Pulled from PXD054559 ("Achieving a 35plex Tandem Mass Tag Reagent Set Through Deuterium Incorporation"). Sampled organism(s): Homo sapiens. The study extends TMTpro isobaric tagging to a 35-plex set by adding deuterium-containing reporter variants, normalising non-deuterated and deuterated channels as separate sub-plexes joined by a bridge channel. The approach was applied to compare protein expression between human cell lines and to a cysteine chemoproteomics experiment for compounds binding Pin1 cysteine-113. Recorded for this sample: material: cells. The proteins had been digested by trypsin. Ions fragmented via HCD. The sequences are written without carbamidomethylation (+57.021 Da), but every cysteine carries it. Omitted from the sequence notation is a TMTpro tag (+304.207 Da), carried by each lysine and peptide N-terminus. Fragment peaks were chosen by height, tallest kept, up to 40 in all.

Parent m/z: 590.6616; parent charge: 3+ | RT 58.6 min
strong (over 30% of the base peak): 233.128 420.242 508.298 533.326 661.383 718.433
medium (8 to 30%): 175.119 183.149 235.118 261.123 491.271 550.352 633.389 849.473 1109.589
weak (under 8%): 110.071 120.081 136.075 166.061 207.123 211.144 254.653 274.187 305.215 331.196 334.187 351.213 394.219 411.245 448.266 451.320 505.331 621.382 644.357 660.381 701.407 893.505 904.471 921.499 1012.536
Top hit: DLQPYMPIPHVR, 0.99
Modifications: only the fixed ones; Monoisotopic mass: 1768.9619 Da; Matched intensity: 92%; Observed mass: 1768.963 Da; Order not fixed by the main ion series: none
Peaks accounted for: 110.071 immonium H, 136.075 immonium Y, 175.119 y1, 183.149 int(PI-CO), 207.123 int(PH-CO), 211.144 int(PI), 233.128 int(PY-CO), 235.118 int(PH), 254.653 y4(2+), 261.123 int(PY), 274.187 y2, 305.215 intact tag, 334.187 int(PHV), 394.219 y3-NH3, 411.245 y3, 420.242 b1, 491.271 y4-NH3, 505.331 a2, 508.298 y4, 533.326 b2, 621.382 y5, 633.389 a3, 644.357 b3-NH3, 661.383 b3, 701.407 y6-NH3, 718.433 y6, 849.473 y7, 893.505 a5, 904.471 b5-NH3, 921.499 b5, 1012.536 y8, 1109.589 y9